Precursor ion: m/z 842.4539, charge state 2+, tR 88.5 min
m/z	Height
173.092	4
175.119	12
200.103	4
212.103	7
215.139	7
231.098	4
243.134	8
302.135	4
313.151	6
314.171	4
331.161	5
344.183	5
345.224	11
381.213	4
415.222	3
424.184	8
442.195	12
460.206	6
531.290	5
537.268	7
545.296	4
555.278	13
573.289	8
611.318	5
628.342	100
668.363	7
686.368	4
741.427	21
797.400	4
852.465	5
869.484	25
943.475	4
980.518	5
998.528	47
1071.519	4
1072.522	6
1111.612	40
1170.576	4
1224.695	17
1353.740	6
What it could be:
#1 GTATELLEQIPGEGLR (prob. 90%)
Chemical formula: C72H122N20O26; Precursor error: +5.5 ppm; Cleavages seen: 10 of 15; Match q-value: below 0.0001; Neutral mass: 1682.893 Da
Matched peaks: y1 at 175.119, y3 at 345.224, y5 at 531.290, y6 at 628.342, y7 at 741.427, y8 at 869.484, y9 at 998.528, y10 at 1111.612, y11 at 1224.695, y12 at 1353.740, b4 at 331.161, b5 at 460.206, b6 at 573.289, b7 at 686.368, b9 at 943.475, y6-NH3 at 611.318, y8-NH3 at 852.465, y9-H2O at 980.518, b3-H2O at 212.103, b4-H2O at 313.151, b5-H2O at 442.195, b6-H2O at 555.278, b7-H2O at 668.363, b8-H2O at 797.400, a6 at 545.296, internal-TA at 173.092, internal-EL-CO at 215.139, internal-TE at 231.098, internal-EL at 243.134, internal-ATE at 302.135, internal-TEL at 344.183, internal-ATEL at 415.222

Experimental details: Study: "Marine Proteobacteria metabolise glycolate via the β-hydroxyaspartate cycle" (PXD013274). organism=Paracoccus denitrificans PD1222. Experimental condition: strain: PD1222; material: cells; time: mid-exponential phase; extract: SDS lysate, tryptic peptides (SP3). Protein cleavage by trypsin. Tandem mass spectra were obtained on Q Exactive.